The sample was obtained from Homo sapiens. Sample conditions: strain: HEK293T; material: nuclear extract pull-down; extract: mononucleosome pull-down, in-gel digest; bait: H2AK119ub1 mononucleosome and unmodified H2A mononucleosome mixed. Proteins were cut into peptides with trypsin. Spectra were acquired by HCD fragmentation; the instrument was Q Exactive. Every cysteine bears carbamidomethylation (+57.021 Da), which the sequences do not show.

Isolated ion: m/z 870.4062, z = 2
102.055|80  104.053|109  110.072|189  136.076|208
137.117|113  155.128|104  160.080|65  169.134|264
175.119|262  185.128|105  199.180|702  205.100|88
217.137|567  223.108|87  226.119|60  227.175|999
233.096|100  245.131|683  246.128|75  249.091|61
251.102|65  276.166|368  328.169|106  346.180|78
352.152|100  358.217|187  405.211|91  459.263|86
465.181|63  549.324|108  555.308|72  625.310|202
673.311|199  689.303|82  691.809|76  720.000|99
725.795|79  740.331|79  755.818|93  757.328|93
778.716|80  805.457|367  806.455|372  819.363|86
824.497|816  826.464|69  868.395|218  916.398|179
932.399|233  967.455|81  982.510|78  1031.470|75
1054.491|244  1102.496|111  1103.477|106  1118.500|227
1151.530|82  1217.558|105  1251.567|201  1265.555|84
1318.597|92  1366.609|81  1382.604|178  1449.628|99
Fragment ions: Imm-E 102.055; Imm-M 104.053; Imm-H 110.072; Imm-Y 136.076; y(1) 175.119; a(2) 199.180; b(2) 227.175; y(2) 276.166; int LMT-H2O 328.169; int LMT 346.180; int TYS 352.152; b(3) 358.217; y(3) 405.211; b(4) 459.263; y(5)-CH4SO 625.310; y(5) 689.303; y(11)++ 691.809; y(6)-CH4SO 740.331; y(12)++ 757.328; y(7)-CH4SO 868.395; y(7) 932.399; y(8) 1031.470; y(9)-CH4SO 1054.491; y(9) 1118.500; y(10)-CH4SO 1217.558; b(11)-NH3 1318.597; y(11) 1382.604
ID: ILMTYSVQDHM[Oxidation]ETR
Match confidence: 99%
Other candidates: none
PTMs: oxidation on M11 | Monoisotopic mass: 1738.8018 Da | Precursor mass error: -2.3 ppm | Matched intensity: 48% | Bond coverage: 10 of 13 | Protein: Tyrosine-protein kinase BAZ1B (BAZ1B, Q9UIG0) | Location: 756-769 | Precursor neutral mass: 1738.798 Da | Order not fixed by the main ion series: Q8-D9, H10-M11